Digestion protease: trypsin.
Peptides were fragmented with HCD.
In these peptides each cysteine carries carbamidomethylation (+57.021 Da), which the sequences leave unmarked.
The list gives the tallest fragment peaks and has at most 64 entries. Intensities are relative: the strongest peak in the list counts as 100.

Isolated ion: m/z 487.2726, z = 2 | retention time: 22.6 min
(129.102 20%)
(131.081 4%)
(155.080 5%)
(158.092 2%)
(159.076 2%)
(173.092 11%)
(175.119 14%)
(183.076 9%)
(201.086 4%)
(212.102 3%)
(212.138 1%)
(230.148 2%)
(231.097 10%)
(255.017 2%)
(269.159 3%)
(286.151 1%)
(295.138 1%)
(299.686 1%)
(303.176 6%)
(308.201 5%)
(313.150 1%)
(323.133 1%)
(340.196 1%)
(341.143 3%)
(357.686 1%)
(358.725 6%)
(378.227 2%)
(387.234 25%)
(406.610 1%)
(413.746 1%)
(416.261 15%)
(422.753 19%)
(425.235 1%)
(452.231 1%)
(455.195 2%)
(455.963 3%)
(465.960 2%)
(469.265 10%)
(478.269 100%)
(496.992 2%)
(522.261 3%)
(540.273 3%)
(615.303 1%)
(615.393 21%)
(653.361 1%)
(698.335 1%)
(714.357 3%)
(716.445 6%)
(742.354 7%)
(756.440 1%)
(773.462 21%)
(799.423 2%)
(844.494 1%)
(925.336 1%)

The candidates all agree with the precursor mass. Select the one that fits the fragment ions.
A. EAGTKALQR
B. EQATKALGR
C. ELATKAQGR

It is A, EAGTKALQR. For the b and y ions, the match counts are 13 for A, 7 for B and 4 for C.

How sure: 99%
What each peak is:
int(GT-CO): 131.081
y1-NH3: 158.092
int(GT): 159.076
a2: 173.092
y1: 175.119
b2-H2O: 183.076
b2: 201.086
int(TK-H2O): 212.138
int(TK): 230.148
y2-NH3: 286.151
y5-NH3++: 299.686
y2: 303.176
y5++: 308.201
b4-H2O: 341.143
y6++: 358.725
y7-H2O++: 378.227
y7++: 387.234
y8-H2O++: 413.746
y3: 416.261
y8++: 422.753
prec-H2O++: 478.269
b6-H2O: 540.273
y5: 615.393
b7-H2O: 653.361
y6: 716.445
y7-NH3: 756.440
y7: 773.462
b8: 799.423
y8: 844.494